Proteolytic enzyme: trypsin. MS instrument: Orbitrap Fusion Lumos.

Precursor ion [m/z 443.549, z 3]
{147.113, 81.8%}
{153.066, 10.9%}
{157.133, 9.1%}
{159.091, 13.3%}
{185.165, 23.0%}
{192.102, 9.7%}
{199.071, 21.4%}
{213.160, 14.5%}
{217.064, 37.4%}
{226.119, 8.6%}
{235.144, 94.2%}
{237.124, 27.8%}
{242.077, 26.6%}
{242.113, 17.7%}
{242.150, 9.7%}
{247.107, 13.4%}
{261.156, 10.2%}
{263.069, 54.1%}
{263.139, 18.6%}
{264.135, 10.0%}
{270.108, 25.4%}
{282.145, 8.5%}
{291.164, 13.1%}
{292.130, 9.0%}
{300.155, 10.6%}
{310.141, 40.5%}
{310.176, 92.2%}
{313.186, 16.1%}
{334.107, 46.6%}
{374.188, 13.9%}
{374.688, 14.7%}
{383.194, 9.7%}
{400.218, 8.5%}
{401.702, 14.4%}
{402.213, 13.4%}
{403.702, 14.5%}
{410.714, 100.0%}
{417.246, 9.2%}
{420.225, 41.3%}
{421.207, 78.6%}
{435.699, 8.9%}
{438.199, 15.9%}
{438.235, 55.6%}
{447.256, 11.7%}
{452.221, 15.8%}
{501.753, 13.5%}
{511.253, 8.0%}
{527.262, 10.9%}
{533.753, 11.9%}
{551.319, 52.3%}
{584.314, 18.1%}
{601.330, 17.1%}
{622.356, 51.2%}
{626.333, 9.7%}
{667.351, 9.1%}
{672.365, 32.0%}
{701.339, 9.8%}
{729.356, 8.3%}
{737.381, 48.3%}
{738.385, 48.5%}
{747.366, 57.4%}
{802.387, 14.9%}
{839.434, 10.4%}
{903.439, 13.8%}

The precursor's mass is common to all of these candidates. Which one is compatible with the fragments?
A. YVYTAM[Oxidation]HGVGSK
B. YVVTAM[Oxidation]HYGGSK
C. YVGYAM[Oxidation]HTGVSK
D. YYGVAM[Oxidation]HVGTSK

Answer: A, YVYTAM[Oxidation]HGVGSK. How many b and y ions does each candidate match? 10 for A, 5 for B, 3 for C and 2 for D.

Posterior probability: 0.99
Peaks accounted for:
147.113,y1
291.164,y3
447.256,y5
584.314,y6
802.387,y8
401.702,y8++
903.439,y9
452.221,y9++
533.753,y10++
263.139,b2
667.351,y7-CH4SO
738.385,y8-CH4SO
839.434,y9-CH4SO
420.225,y9-CH4SO++
501.753,y10-CH4SO++
235.144,a2
Looks chimeric with: M[Oxidation]DAIQYK (2+, m/z 442.71): b2 263.069, y2 310.176, b3 334.107, y3 438.235, y4 551.319, y5 622.356, y6 737.381